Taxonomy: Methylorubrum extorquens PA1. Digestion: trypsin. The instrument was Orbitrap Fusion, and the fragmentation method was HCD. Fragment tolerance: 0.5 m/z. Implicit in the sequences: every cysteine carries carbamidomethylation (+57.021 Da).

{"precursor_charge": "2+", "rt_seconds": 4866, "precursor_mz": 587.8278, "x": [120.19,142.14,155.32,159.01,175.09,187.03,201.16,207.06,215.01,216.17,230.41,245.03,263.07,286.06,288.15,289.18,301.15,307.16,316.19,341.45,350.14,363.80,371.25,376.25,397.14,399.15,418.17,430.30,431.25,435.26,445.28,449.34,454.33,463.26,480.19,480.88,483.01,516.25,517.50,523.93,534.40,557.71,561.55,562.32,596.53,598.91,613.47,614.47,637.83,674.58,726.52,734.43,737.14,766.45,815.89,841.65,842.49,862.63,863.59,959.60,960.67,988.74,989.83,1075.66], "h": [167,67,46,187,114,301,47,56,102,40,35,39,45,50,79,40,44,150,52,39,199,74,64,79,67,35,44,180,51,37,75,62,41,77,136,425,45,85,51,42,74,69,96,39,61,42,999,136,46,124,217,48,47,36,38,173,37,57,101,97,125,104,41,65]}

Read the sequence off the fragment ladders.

The neutral mass of the precursor (m/z 587.8278, 2+) is 1173.641 Da.

With water plus a proton (19.018) as the starting point, the y ladder from the C-terminus reads:
y1 175.09: +156.07 = R
y2 288.15: +113.06 = L/I
y4 516.25: +228.10 = possibly D + L/I, or E + V, or M + P, or N + N (order not shown)
y5 613.47: +97.22 = P
y6 726.52: +113.05 = L/I
y7 841.65: +115.13 = D
y8 988.74: +147.09 = F
y9 1075.66: +86.92 = S
Interval from the last y ion to the full peptide (MH+): 98.99 = V

For the b series, read from the N-terminus and start from a proton (1.007):
b 187.03: +186.02 = possibly W, or A + D, or E + G, or S + V (order not shown)
b 449.34: +262.31 = possibly D + F, or D + M(+15.99), or M + M, or V + Y (order not shown)

Sequence with mass gaps: VSFDLP[228.10]LR. I and L are not distinguished.

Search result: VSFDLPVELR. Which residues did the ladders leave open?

228.10: VE, 228.111 by calculation
Calculated mass 1173.639 Da; observed 1173.641 Da.

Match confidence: high, 99%
Fragment annotation: 175.09: y1, 288.15: y2, 516.25: y4, 613.47: y5, 307.16: y5 2+, 726.52: y6, 363.80: y6 2+, 841.65: y7, 988.74: y8, 1075.66: y9, 187.03: b2, 449.34: b4, 316.19: b3-H2O, 159.01: a2, 120.19: imm. F, 614.47: y5 iso1, 842.49: y7 iso1, 989.83: y8 iso1